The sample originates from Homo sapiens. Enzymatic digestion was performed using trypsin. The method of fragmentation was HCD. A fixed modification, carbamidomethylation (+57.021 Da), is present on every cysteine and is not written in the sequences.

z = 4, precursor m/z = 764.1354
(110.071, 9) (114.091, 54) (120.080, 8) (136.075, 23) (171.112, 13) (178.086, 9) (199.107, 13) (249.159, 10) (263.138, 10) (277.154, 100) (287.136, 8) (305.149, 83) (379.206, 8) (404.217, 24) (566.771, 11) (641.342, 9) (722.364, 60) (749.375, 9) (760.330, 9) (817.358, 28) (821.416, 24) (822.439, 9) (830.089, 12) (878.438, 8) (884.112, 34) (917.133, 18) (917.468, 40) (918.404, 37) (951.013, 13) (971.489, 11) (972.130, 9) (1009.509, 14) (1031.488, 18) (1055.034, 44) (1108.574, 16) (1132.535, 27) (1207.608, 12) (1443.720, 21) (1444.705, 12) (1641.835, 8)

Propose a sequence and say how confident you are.
[Acetyl]-VYVYLQHPAGIEPTPTLTLTGHDEFGR
Match probability: 99%

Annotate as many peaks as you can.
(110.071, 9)[immonium H] (114.091, 54)[a1] (120.080, 8)[immonium F] (136.075, 23)[immonium Y] (171.112, 13)[GI internal] (178.086, 9)[unassigned] (199.107, 13)[PT internal] (249.159, 10)[unassigned] (263.138, 10)[YV internal] (277.154, 100)[a2] (287.136, 8)[b2-H2O] (305.149, 83)[b2] (379.206, 8)[y3] (404.217, 24)[b3] (566.771, 11)[y10^2] (641.342, 9)[unassigned] (722.364, 60)[y13^2] (749.375, 9)[y21^3] (760.330, 9)[y6] (817.358, 28)[y7] (821.416, 24)[y15^2] (822.439, 9)[unassigned] (830.089, 12)[unassigned] (878.438, 8)[unassigned] (884.112, 34)[y24^3] (917.133, 18)[y25^3] (917.468, 40)[y25^3 13C] (918.404, 37)[y8] (951.013, 13)[unassigned] (971.489, 11)[y26^3] (972.130, 9)[unassigned] (1009.509, 14)[unassigned] (1031.488, 18)[y9] (1055.034, 44)[y20^2] (1108.574, 16)[unassigned] (1132.535, 27)[y10] (1207.608, 12)[unassigned] (1443.720, 21)[y13] (1444.705, 12)[unassigned] (1641.835, 8)[unassigned]

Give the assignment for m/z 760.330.
The peak at m/z 760.330 is y6: the last 6 residues (HDEFGR), charge 1+.

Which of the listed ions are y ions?
y3, y6, y7, y8, y9, y10, y13, y15, y20, y21, y24, y25 and y26.

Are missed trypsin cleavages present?
No site was missed.